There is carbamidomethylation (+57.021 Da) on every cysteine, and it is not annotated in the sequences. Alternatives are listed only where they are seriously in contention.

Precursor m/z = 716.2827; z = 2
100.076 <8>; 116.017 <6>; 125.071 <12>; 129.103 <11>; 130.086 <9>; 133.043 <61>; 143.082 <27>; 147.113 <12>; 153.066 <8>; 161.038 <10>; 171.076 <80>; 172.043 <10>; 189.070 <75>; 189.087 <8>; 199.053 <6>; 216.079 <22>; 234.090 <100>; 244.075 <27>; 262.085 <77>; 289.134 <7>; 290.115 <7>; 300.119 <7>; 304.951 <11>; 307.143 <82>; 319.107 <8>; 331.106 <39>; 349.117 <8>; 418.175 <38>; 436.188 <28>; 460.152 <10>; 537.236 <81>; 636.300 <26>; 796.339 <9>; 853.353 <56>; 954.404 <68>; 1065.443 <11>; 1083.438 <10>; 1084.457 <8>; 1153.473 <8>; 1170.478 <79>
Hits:
1) CTSETGCVTECK	99%
PTMs: only the fixed ones
Calculated monoisotopic mass: 1430.5476 Da
Bonds covered: 10 of 11
Measured neutral mass: 1430.551 Da
Stretches of unproven order: C1-T2
Peak labels:
129.103  y1-H2O+
130.086  y1-NH3+
133.043  a1+
147.113  y1+
171.076  int TS-H2O
189.087  int TS
234.090  a2+
244.075  b2-H2O+
262.085  b2+
289.134  y2-H2O+
290.115  y2-NH3+
307.143  y2+
319.107  int TGC
331.106  b3-H2O+
349.117  b3+
418.175  y3-H2O+
436.188  y3+
460.152  b4-H2O+
537.236  y4+
636.300  y5+
796.339  y6+
853.353  y7+
954.404  y8+
1065.443  y9-H2O+
1083.438  y9+
1170.478  y10+

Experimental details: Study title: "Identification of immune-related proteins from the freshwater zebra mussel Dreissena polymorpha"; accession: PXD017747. Species sampled: Dreissena polymorpha. Proteins were subjected to digestion with trypsin. Data were collected on Q Exactive HF.